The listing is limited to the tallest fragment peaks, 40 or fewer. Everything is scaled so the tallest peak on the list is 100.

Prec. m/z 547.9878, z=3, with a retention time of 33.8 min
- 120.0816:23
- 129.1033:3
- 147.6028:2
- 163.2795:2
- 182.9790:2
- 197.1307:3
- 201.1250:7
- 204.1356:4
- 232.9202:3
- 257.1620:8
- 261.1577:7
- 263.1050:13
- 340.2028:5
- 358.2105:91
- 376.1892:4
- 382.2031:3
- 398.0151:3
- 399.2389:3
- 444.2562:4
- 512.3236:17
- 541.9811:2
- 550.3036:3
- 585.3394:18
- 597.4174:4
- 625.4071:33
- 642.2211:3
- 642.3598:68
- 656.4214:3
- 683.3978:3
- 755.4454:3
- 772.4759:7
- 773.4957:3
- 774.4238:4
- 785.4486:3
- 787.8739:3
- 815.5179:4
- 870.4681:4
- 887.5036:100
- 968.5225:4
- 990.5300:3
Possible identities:
1. LREIIFDIGGGIPGGK (secure)
Modified residues: none
Molecular formula: C75H124N20O21
Theoretical neutral mass: 1640.9250 Da
Error: +10.1 ppm
Cleavages seen: 10 of 15
Residues the ladder does not order: L1-E3, G10-I12, G15-K16
Fragment annotation: 120.0816 (F immonium), 129.1033 (y1-18), 204.1356 (y2), 261.1577 (y3), 263.1050 (internal-FD), 340.2028 (y4-18), 358.2105 (y4), 376.1892 (internal-IFD), 399.2389 (b3), 444.2562 (b7^2+), 512.3236 (b4), 541.9811 (p-18^3+), 585.3394 (y7), 625.4071 (b5), 642.3598 (y8), 755.4454 (y9), 772.4759 (b6), 870.4681 (y10), 887.5036 (b7)

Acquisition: Source organism: Desulfofundulus sp. TPOSR. Experimental condition: strain: TPOSR (DSM 110707); genome: GCF_011393055.1; material: cells; treatment: methanol (20 mM) as electron donor; time: mid-exponential phase. Peptides were generated by digestion with trypsin. Acquired on Orbitrap Exploris 480 with HCD.